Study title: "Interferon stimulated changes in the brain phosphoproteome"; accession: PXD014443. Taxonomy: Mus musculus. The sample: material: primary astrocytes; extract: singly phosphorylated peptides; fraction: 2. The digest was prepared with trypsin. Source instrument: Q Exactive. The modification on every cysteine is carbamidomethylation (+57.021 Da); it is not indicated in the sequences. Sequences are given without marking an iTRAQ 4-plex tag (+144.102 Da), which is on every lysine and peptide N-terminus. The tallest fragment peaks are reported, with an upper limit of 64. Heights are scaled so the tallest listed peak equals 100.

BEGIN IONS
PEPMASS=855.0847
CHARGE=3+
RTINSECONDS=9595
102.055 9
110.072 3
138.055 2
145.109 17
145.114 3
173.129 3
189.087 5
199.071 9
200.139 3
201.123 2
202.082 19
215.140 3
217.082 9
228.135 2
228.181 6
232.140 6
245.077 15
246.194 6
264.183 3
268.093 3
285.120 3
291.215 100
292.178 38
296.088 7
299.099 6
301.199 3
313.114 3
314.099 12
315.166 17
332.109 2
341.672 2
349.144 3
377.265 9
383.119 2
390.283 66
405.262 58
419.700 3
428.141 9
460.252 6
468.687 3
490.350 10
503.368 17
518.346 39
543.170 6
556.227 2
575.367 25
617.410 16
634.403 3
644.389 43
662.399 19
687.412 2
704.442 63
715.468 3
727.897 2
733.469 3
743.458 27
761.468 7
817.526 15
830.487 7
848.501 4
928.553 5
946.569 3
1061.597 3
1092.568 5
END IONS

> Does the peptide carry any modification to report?
Yes, record phosphorylation on S11.

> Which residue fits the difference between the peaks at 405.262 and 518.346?
The difference is 113.084, which corresponds to leucine or isoleucine (L/I), residue mass 113.084.

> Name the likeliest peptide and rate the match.
FIIGSVSEDNS[+79.9663]EDEISNLVK
Estimated probability: 0.99

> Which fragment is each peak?
Imm-E at 102.055; cleaved tag at 145.109; internal IS-28 at 173.129; internal SE-28 at 189.087; internal SE-18 at 199.071; internal NL-28 at 200.139; internal IS at 201.123; internal SN at 202.082; internal SE at 217.082; internal NL at 228.135; internal ED at 245.077; a1 at 264.183; y1 at 291.215; b1 at 292.178; internal SED-18 at 314.099; internal ISN at 315.166; internal SED at 332.109; a2 at 377.265; y2 at 390.283; b2 at 405.262; a3 at 490.350; y3 at 503.368; b3 at 518.346; b4 at 575.367; y4 at 617.410; a5 at 634.403; b5-18 at 644.389; b5 at 662.399; y5-17 at 687.412; y5 at 704.442; a6 at 733.469; b6-18 at 743.458; b6 at 761.468; y6 at 817.526; b7-18 at 830.487; b7 at 848.501; y7-18 at 928.553; y7 at 946.569; y8 at 1061.597; b9 at 1092.568

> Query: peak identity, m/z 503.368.
m/z 503.368, ion y3, the last 3 residues (LVK), charge 1+.

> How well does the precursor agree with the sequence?
The calculated m/z equals 855.0855; accordingly, the error equals -0.9 ppm.